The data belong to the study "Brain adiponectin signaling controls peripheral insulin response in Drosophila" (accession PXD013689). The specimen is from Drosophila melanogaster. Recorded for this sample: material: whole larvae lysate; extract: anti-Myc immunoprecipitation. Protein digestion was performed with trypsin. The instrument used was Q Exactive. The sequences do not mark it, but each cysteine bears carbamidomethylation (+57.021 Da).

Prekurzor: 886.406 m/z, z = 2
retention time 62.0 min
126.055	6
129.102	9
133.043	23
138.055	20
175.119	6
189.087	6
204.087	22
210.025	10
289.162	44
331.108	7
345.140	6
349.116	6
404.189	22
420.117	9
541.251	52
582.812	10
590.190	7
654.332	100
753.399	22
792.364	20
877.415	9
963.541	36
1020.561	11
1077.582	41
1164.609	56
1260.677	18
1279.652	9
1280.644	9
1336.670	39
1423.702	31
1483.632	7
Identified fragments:
y1 +R	175.119
y3 +GG	289.162
y4 +D	404.189
y5 +H	541.251
y6 +L	654.332
y7 +V	753.399
y9 +PL	963.541
y10 +G	1020.561
y11 +G	1077.582
y12 +S	1164.609
y12++	582.812
y13 +D	1279.652
y14 +G	1336.670
y15 +S	1423.702
y16++ +C	792.364
b2 +ST	189.087
b3 +C	349.116
b15	1483.632
b3-H2O	331.108
b6-H2O	590.190
prec-H2O++	877.415
internal CSGD	420.117
Imm-C(cam)	133.043
y13 M+1	1280.644
Sequences that fit:
#1 STCSGDSGGPLVLHDGGR (99%)
Modifications: only the fixed ones
Intensity explained: 86%
Bond coverage: 14 of 17
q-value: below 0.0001